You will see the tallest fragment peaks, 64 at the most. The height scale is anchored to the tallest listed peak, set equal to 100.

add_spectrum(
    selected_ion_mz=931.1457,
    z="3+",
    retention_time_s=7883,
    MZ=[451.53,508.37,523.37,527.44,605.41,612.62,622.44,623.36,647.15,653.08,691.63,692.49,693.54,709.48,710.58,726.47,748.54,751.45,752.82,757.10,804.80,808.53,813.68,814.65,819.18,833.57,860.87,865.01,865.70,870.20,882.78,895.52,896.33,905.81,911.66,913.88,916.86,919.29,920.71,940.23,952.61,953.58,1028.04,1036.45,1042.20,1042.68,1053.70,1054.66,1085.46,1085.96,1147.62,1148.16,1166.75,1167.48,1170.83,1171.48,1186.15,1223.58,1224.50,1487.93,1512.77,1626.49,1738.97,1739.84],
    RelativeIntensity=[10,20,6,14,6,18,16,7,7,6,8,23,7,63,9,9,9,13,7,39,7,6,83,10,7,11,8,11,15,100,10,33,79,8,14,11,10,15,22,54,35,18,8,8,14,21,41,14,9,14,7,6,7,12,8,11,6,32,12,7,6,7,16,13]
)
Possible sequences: {"[TMTpro]-AFDINSDGVC[Carbamidomethyl]ELITGWSNGK[TMTpro]": "99%"}
Precursor mass error: +0.3 ppm
Cleavages seen: 11 of 19
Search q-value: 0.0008
Protein's organism: Mus musculus
Fragment ions:
451.53: y1
508.37: y2
523.37: b2
527.44: y7(2+)
605.41: y3-NH3
612.62: b9(2+)
622.44: y3
623.36: y3 iso1
692.49: b10(2+) or y4-NH3
709.48: y4
710.58: y4 iso1
751.45: b4
757.10: b11(2+)
813.68: b12(2+)
870.20: b13(2+)
895.52: y5
911.66: b14-H2O(2+) or y14-H2O(2+)
920.71: y14(2+) or b14(2+)
940.23: b15-H2O(2+)
952.61: y6 or b6
1042.20: b16(2+)
1053.70: y7
1054.66: y7 iso1
1085.96: b17(2+)
1166.75: y8
1171.48: b19(2+)
1223.58: b9
1224.50: b9 iso1
1512.77: b11
1738.97: b13
1739.84: b13 iso1

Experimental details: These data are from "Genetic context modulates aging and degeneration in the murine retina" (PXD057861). The sample comes from Mus musculus. Protein digestion was performed with trypsin. Measured on Orbitrap Eclipse (CID). Fragments were measured at unit resolution, so match them within 0.5 m/z.